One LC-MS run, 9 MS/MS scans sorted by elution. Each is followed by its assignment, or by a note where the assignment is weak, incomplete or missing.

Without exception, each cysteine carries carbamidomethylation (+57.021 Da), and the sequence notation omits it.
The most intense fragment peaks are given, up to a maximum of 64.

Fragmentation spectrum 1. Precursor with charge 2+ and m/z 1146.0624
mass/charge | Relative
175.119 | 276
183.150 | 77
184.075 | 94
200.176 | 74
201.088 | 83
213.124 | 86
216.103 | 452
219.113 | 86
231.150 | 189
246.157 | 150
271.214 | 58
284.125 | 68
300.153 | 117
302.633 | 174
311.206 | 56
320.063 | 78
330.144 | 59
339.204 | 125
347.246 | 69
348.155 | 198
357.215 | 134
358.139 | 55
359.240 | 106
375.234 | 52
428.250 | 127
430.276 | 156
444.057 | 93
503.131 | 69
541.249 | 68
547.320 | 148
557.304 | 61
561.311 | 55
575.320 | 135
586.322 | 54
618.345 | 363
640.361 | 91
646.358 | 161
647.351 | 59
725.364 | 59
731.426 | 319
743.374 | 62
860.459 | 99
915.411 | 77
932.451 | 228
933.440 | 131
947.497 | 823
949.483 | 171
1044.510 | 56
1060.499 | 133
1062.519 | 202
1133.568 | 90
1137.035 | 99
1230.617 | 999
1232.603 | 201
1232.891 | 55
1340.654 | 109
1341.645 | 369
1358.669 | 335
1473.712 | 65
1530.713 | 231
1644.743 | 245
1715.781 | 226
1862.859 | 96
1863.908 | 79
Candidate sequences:
- KVEAFANGDQPADSELGMAIAR with an M+1 precursor	near certain, 99%
Matched intensity: 75%; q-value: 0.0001
Annotated peaks:
- 175.119: y(1)+
- 200.176: a(2)+
- 201.088: int(EA)
- 219.113: int(AF)
- 246.157: y(2)+
- 284.125: int(PAD)
- 300.153: int(VEA)
- 330.144: int(EAF-H2O)
- 339.204: b(3)-H2O+
- 348.155: int(EAF)
- 357.215: b(3)+
- 358.139: int(ANGD)
- 359.240: y(3)+
- 428.250: b(4)+
- 430.276: y(4)+
- 547.320: a(5)+
- 557.304: b(5)-H2O+
- 561.311: y(5)+
- 575.320: b(5)+
- 618.345: y(6)+
- 646.358: b(6)+
- 731.426: y(7)+
- 743.374: b(7)-NH3+
- 860.459: y(8)+
- 915.411: b(9)-NH3+
- 932.451: b(9)+
- 947.497: y(9)+
- 1044.510: y(10)-H2O+
- 1060.499: b(10)+
- 1062.519: y(10)+
- 1133.568: y(11)+
- 1137.035: parent-NH3++
- 1230.617: y(12)+
- 1340.654: y(13)-H2O+
- 1341.645: y(13)-NH3+
- 1358.669: y(13)+
- 1473.712: y(14)+
- 1530.713: y(15)+
- 1644.743: y(16)+
- 1715.781: y(17)+
- 1862.859: y(18)+

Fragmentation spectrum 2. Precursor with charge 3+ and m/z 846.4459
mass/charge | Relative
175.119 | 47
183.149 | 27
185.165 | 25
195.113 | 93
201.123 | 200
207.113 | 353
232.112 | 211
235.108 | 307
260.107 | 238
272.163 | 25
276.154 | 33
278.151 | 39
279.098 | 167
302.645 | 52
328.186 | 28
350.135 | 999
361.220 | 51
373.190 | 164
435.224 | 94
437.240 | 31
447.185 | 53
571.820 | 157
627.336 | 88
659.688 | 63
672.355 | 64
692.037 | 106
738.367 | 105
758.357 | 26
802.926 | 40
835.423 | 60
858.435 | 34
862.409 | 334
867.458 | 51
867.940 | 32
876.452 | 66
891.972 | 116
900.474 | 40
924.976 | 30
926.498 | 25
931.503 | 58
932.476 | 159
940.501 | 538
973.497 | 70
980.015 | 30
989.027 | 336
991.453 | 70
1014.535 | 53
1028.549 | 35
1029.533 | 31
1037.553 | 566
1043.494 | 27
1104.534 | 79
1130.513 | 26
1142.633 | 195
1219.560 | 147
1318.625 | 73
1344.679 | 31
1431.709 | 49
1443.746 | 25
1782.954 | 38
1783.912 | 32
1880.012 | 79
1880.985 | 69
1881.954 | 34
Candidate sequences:
- AYDIPPPPLEVSDKRWPGLEEK with an M+1 precursor	near certain, 98%
Matched intensity: 57%; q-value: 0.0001
Annotated peaks:
- 195.113: int(PP)
- 207.113: a(2)+
- 235.108: b(2)+
- 276.154: y(2)+
- 279.098: int(YD)
- 350.135: b(3)+
- 437.240: int(PPLE)
- 571.820: y(9)++
- 672.355: y(6)+
- 858.435: y(7)+
- 891.972: y(15)++
- 931.503: y(16)-H2O++
- 940.501: y(16)++
- 980.015: y(17)-H2O++
- 989.027: y(17)++
- 1014.535: y(8)+
- 1028.549: y(18)-H2O++
- 1037.553: y(18)++
- 1142.633: y(9)+
- 1344.679: y(11)+
- 1443.746: y(12)+
- 1782.954: y(15)+

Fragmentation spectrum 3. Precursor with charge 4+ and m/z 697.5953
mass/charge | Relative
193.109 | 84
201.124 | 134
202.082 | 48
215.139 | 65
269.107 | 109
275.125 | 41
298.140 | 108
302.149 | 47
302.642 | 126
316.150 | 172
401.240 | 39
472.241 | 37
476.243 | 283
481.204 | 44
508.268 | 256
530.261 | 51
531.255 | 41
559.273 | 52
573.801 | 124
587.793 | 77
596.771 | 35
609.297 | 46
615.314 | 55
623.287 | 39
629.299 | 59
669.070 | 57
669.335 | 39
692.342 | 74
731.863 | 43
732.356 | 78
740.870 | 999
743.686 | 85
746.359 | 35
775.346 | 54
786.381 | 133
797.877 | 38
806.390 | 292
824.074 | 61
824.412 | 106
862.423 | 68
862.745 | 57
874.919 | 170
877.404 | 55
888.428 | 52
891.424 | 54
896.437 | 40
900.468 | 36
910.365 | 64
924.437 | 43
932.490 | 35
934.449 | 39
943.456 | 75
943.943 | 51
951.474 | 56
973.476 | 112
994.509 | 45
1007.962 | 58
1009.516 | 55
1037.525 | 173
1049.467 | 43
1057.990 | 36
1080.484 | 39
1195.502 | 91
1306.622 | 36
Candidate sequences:
- LSDIKDVEHHMPGFLDATRDWFR with an M+2 precursor	near certain, 99%
Matched intensity: 71%; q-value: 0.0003
Annotated peaks:
- 201.124: b(2)+
- 269.107: int(HM)
- 275.125: int(HH)
- 298.140: b(3)-H2O+
- 302.149: int(PGF)
- 316.150: b(3)+
- 472.241: int(DIKD)
- 476.243: y(7)++
- 481.204: int(DVEH)
- 508.268: y(3)+
- 530.261: int(PGFLD)
- 587.793: b(10)++
- 623.287: y(4)+
- 629.299: y(15)+++
- 692.342: y(11)++
- 731.863: y(12)-H2O++
- 732.356: y(12)-NH3++
- 740.870: y(12)++
- 743.686: y(18)+++
- 786.381: y(19)+++
- 797.877: y(13)-NH3++
- 806.390: y(13)++
- 824.074: y(20)+++
- 824.412: y(20)+++ M+1
- 862.423: y(21)+++
- 874.919: y(14)++
- 891.424: y(22)+++
- 900.468: b(8)+
- 934.449: y(7)-NH3+
- 943.456: y(15)++
- 951.474: y(7)+
- 1007.962: y(16)++
- 1037.525: b(9)+
- 1049.467: y(8)-NH3+

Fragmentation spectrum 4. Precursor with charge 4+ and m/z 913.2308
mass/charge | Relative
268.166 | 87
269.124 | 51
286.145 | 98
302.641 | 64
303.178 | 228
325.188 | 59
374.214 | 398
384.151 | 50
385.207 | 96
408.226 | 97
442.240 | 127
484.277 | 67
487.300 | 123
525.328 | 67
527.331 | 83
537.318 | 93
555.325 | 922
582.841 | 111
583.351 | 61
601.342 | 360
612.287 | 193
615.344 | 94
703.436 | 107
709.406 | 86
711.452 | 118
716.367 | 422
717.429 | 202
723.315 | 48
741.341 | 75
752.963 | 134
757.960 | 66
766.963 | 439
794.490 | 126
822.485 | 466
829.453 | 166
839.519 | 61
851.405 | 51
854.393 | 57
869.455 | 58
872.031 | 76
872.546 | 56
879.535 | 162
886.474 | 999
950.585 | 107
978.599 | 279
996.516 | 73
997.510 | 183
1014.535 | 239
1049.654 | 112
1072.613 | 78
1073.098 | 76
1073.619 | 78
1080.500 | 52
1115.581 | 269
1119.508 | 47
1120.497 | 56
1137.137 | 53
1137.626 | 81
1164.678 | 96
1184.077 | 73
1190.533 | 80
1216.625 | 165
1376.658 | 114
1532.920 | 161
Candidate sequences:
- ERGVLPGIKVDLGVVPLGGTADECTTQGLDNLAQR with an M+1 precursor	near certain, 99%
Matched intensity: 76%; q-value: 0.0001
Annotated peaks:
- 268.166: int(LPG)
- 269.124: b(2)-NH3+
- 303.178: y(2)+
- 325.188: int(PLGG)
- 374.214: y(3)+
- 385.207: int(VDLG)
- 442.240: b(4)+
- 487.300: y(4)+
- 525.328: b(10)++
- 527.331: a(5)+
- 537.318: b(5)-H2O+
- 555.325: b(5)+
- 582.841: b(11)++
- 601.342: y(5)+
- 709.406: b(7)+
- 716.367: y(6)+
- 717.429: b(14)++
- 757.960: b(15)-H2O++
- 766.963: b(15)++
- 794.490: a(8)+
- 822.485: b(8)+
- 829.453: y(7)+
- 869.455: y(8)-NH3+
- 872.031: b(17)++
- 886.474: y(8)+
- 950.585: b(9)+
- 996.516: y(9)-H2O+
- 997.510: y(9)-NH3+
- 1014.535: y(9)+
- 1049.654: b(10)+
- 1072.613: b(22)++
- 1115.581: y(10)+
- 1137.137: b(23)++
- 1164.678: b(11)+
- 1216.625: y(11)+
- 1376.658: y(12)+
- 1532.920: b(15)+

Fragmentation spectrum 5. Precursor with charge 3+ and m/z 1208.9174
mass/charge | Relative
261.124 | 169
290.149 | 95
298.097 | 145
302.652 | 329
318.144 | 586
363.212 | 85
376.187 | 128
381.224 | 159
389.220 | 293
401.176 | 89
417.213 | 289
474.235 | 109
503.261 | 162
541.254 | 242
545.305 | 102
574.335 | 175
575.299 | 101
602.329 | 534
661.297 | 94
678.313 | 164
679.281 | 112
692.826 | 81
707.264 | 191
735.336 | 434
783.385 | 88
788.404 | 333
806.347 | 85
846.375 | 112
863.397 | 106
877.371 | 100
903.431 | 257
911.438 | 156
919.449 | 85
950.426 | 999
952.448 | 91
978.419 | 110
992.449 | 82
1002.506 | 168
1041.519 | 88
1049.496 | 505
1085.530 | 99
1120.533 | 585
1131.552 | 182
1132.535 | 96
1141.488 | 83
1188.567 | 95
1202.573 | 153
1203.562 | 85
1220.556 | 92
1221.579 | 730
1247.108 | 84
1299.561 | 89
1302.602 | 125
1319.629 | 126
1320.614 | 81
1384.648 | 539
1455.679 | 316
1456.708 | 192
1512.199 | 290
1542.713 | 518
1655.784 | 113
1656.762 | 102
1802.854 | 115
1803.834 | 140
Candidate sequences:
- GKGPYVWDVEGNKYLDFLSAYTAVSQGHCHPK with an M+1 precursor	near certain, 98%
Matched intensity: 74%; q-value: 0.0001
Annotated peaks:
- 261.124: int(PY)
- 298.097: int(HC)
- 318.144: int(GPY)
- 363.212: y(3)-H2O+
- 376.187: int(LDF)
- 381.224: y(3)+
- 417.213: int(GPYV)
- 503.261: b(5)+
- 541.254: y(4)+
- 574.335: a(6)+
- 602.329: b(6)+
- 661.297: int(PYVWD)
- 678.313: y(5)+
- 692.826: y(12)++
- 735.336: y(6)+
- 788.404: b(7)+
- 846.375: y(7)-NH3+
- 863.397: y(7)+
- 903.431: b(8)+
- 911.438: b(16)++
- 950.426: y(8)+
- 1002.506: b(9)+
- 1041.519: b(18)++
- 1049.496: y(9)+
- 1120.533: y(10)+
- 1131.552: b(10)+
- 1188.567: b(11)+
- 1202.573: parent-H2O+++
- 1203.562: y(11)-H2O+
- 1221.579: y(11)+
- 1247.108: y(22)++
- 1302.602: b(12)+
- 1384.648: y(12)+
- 1455.679: y(13)+
- 1542.713: y(14)+
- 1655.784: y(15)+
- 1802.854: y(16)+

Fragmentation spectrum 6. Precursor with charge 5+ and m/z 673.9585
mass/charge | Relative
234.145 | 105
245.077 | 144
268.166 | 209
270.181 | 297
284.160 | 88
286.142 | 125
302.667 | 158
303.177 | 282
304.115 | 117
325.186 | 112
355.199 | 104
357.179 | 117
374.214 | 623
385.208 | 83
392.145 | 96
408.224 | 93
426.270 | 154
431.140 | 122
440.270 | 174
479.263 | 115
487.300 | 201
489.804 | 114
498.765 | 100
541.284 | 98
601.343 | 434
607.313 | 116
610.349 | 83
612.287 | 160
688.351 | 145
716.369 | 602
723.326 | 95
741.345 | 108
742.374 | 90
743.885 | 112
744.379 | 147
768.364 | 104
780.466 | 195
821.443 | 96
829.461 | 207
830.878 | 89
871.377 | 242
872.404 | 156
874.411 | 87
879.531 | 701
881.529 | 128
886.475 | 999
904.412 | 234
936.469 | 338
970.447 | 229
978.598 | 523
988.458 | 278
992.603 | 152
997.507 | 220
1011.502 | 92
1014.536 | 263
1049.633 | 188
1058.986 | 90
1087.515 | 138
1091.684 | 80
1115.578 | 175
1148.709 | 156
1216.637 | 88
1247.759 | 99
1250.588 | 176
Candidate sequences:
- GVLPGIKVDLGVVPLGGTADECTTQGLDNLAQR with an M+2 precursor	near certain, 99%
Matched intensity: 53%; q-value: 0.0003
Annotated peaks:
- 245.077: int(DE)
- 268.166: int(LPG)
- 270.181: b(3)+
- 286.142: int(DLG)
- 303.177: y(2)+
- 325.186: int(PLGG)
- 374.214: y(3)+
- 385.208: int(VDLG)
- 440.270: b(9)++
- 487.300: y(4)+
- 498.765: y(9)-H2O++
- 601.343: y(5)+
- 716.369: y(6)+
- 829.461: y(7)+
- 879.531: b(9)+
- 886.475: y(8)+
- 992.603: b(10)+
- 997.507: y(9)-NH3+
- 1014.536: y(9)+
- 1049.633: b(11)+
- 1115.578: y(10)+
- 1148.709: b(12)+
- 1216.637: y(11)+
- 1247.759: b(13)+

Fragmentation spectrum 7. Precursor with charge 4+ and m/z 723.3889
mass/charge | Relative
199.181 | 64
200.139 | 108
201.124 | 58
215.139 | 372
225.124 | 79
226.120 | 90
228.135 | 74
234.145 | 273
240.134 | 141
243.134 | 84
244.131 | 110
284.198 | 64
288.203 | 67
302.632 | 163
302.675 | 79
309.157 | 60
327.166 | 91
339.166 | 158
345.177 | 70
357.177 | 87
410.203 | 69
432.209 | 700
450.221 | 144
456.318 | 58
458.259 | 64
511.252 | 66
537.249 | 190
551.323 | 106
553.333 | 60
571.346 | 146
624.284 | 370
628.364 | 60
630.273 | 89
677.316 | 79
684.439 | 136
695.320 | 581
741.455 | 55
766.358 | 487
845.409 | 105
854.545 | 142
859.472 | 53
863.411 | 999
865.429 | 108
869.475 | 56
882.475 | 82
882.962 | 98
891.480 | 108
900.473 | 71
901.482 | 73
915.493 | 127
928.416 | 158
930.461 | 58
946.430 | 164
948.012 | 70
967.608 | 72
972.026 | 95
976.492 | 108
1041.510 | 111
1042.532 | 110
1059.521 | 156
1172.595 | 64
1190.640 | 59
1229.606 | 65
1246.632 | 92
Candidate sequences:
- ELNATCKEILGLLDKTLLPAASSSESK with an M+2 precursor	near certain, 99%
Matched intensity: 71%; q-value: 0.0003
Annotated peaks:
- 200.139: int(LN-CO)
- 215.139: a(2)+
- 225.124: b(2)-H2O+
- 228.135: int(LN)
- 234.145: y(2)+
- 240.134: int(PAA)
- 243.134: b(2)+
- 244.131: int(DK)
- 284.198: int(ILG)
- 327.166: int(PAAS)
- 339.166: b(3)-H2O+
- 345.177: y(3)-H2O+
- 357.177: b(3)+
- 410.203: b(4)-H2O+
- 432.209: y(9)++
- 450.221: y(4)+
- 456.318: int(KTLL)
- 458.259: int(LDKT)
- 511.252: b(5)-H2O+
- 537.249: y(5)+
- 624.284: y(6)+
- 677.316: y(7)-H2O+
- 695.320: y(7)+
- 766.358: y(8)+
- 863.411: y(9)+
- 891.480: b(16)-H2O++
- 928.416: b(8)-H2O+
- 946.430: b(8)+
- 948.012: b(17)-H2O++
- 976.492: y(10)+
- 1041.510: b(9)-H2O+
- 1059.521: b(9)+
- 1172.595: b(10)+

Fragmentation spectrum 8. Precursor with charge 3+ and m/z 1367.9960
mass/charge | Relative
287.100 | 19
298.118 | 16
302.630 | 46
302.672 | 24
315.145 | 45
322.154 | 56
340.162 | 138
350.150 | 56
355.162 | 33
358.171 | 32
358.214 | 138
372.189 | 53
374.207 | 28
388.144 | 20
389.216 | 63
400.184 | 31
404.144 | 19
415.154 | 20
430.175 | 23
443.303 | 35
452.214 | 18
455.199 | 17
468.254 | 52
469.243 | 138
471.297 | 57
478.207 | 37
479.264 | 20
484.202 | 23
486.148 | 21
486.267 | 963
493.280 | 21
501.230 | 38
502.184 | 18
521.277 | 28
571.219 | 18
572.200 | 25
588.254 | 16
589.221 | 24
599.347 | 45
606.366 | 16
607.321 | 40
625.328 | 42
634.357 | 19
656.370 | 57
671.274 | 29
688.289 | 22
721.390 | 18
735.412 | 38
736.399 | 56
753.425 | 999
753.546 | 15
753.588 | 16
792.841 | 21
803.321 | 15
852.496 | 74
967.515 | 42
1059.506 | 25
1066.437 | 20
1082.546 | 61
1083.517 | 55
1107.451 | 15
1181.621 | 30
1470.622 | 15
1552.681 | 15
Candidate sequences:
- YWQSASCTVTGDNLIYPIFISSNDNAVDDVPGLPNQK with an M+3 precursor	likely, 75%
- YWQSASCTVTGDN[Deamidated]LIYPIFISSNDNAVDDVPGLPNQK with an M+2 precursor	long shot, 5%
A deamidated peptide is hard to tell from a heavier isotope of the unmodified one.
Annotated peaks (best match):
- 287.100: int(GDN)
- 315.145: int(WQ)
- 322.154: a(2)+
- 340.162: int(PNQ)
- 350.150: b(2)+
- 358.214: int(PIF)
- 372.189: y(3)-NH3+
- 374.207: int(IYP)
- 388.144: int(TGDN)
- 389.216: y(3)+
- 400.184: int(GDNL)
- 404.144: int(SSND)
- 415.154: int(NDNA)
- 468.254: y(4)-H2O+
- 469.243: y(4)-NH3+
- 471.297: int(PIFI)
- 478.207: b(3)+
- 479.264: int(PGLPN)
- 486.267: y(4)+
- 521.277: int(YPIF)
- 599.347: y(5)+
- 607.321: int(PGLPNQ)
- 656.370: y(6)+
- 736.399: y(7)-NH3+
- 753.425: y(7)+
- 852.496: y(8)+
- 967.515: y(9)+
- 1066.437: b(9)-NH3+
- 1082.546: y(10)+
- 1181.621: y(11)+
- 1470.622: b(13)+

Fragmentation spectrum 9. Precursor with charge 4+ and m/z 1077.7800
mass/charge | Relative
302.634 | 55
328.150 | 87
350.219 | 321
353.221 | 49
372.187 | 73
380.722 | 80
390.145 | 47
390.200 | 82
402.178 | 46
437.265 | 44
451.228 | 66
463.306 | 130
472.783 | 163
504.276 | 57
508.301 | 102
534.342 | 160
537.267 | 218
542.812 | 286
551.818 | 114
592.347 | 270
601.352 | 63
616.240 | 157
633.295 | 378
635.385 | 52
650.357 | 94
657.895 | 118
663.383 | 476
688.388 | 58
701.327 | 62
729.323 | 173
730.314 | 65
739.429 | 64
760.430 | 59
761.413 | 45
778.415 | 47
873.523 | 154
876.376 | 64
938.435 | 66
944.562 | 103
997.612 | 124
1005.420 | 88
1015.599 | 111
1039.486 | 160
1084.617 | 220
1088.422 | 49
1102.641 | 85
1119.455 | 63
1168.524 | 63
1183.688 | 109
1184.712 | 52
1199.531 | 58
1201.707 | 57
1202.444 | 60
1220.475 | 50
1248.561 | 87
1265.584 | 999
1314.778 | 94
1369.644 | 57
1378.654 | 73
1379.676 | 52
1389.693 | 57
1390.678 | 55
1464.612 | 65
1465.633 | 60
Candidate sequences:
- VLHLAEPIAASVLYVNGCLMHYDQTMIPETCQIFENK with an M+3 precursor	likely, 80%
- VLHLAEPIAASVLYVN[Deamidated]GCLMHYDQTMIPETCQIFENK with an M+2 precursor	long shot, 15%
A deamidated peptide is hard to tell from a heavier isotope of the unmodified one.
Annotated peaks (best match):
- 328.150: int(PET)
- 350.219: b(3)+
- 353.221: int(PIAA)
- 372.187: y(3)-H2O+
- 380.722: b(7)++
- 390.145: int(TCQ)
- 390.200: y(3)+
- 437.265: b(8)++
- 451.228: int(HLAE)
- 463.306: b(4)+
- 472.783: b(9)++
- 508.301: b(10)++
- 534.342: b(5)+
- 537.267: y(4)+
- 542.812: b(11)-H2O++
- 551.818: b(11)++
- 592.347: b(12)-H2O++
- 601.352: b(12)++
- 616.240: int(PETCQ)
- 633.295: y(10)++
- 635.385: a(6)+
- 650.357: y(5)+
- 657.895: b(13)++
- 663.383: b(6)+
- 729.323: int(PETCQI)
- 739.429: b(14)++
- 760.430: b(7)+
- 778.415: y(6)+
- 873.523: b(8)+
- 938.435: y(7)+
- 944.562: b(9)+
- 1015.599: b(10)+
- 1039.486: y(8)+
- 1084.617: b(11)-H2O+
- 1102.641: b(11)+
- 1168.524: y(9)+
- 1183.688: b(12)-H2O+
- 1201.707: b(12)+
- 1248.561: y(10)-NH3+
- 1265.584: y(10)+
- 1314.778: b(13)+
- 1378.654: y(11)+
- 1389.693: b(25)-H2O++

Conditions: This one is from Echinococcus multilocularis. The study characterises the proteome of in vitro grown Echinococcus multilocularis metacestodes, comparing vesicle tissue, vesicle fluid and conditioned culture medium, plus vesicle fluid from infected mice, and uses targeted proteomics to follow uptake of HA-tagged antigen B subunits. Recorded for this sample: material: metacestode vesicle tissue; method: nanoLC C18, Q Exactive, data-dependent label-free. Proteins were digested with trypsin. Fragmented by HCD.